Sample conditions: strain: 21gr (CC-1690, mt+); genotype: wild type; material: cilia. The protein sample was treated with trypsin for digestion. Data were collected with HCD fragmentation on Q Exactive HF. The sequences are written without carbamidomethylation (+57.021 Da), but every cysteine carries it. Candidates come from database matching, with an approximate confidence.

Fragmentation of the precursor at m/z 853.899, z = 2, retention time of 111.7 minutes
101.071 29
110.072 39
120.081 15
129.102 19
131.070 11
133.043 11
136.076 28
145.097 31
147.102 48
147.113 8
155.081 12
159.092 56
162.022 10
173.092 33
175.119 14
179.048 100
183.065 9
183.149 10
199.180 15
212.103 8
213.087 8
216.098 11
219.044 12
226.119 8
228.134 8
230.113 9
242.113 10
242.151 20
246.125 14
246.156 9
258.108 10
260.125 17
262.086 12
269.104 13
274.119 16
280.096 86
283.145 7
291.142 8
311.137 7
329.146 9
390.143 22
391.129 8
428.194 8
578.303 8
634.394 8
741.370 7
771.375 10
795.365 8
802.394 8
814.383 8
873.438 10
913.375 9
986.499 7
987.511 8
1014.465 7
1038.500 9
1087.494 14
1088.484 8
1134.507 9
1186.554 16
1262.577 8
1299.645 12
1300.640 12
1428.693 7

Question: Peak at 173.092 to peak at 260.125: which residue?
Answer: Gap of 87.033 observed, consistent with residue mass 87.032 for serine (S).

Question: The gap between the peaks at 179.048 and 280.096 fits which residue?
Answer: The spacing of 101.048 matches threonine (T), whose residue mass is 101.048.

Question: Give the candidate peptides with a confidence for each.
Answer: {"TASWYNVAHGVLQTC": "99%"}

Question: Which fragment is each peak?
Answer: y1 = 179.05, y2 = 280.10, y7 = 814.38, b2 = 173.09, b3 = 260.13, b10 = 1087.49, b11 = 1186.55, b12 = 1299.65, y2-H2O = 262.09, y3-H2O = 390.14, y3-NH3 = 391.13, b2-H2O = 155.08, b3-H2O = 242.11, b4-H2O = 428.19, a2 = 145.10, QT-H2O internal = 212.10, QT internal = 230.11, LQ internal = 242.15, SW-CO internal = 246.13, SW internal = 274.12, immonium Q = 101.07, immonium H = 110.07, immonium C(cam) = 133.04, immonium Y = 136.08, immonium W = 159.09, b12 isotope = 1300.64